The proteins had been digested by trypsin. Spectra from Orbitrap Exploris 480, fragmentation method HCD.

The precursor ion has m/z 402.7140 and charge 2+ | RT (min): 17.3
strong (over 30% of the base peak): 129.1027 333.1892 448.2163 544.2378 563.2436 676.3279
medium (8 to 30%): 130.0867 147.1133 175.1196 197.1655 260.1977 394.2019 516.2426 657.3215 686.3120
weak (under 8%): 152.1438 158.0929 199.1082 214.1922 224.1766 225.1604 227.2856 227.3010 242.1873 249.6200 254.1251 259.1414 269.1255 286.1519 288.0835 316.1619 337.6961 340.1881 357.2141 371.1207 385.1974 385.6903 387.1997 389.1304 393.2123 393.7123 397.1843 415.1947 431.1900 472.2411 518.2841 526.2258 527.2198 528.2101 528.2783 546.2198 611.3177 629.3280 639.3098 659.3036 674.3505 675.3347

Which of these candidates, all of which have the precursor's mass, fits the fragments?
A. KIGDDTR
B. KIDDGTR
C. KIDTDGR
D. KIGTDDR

Result: B, KIDDGTR.

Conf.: almost certain, 99%
Fragment annotation: 563.24 (y5) | 676.33 (y6) | 333.19 (y3) | 448.22 (y4) | 394.20 (precursor-17^2) | 175.12 (y1) | 242.19 (b2) | 393.71 (precursor-18^2) | 214.19 (a2) | 225.16 (b2-17) | 158.09 (y1-17) | 224.18 (b2-18) | 546.22 (y5-17) | 316.16 (y3-17) | 357.21 (b3) | 472.24 (b4) | 259.14 (y2-17) | 431.19 (y4-17) | 659.30 (y6-17) | 389.13 (internal DDGT) | 340.19 (b3-17) | 288.08 (internal DDG)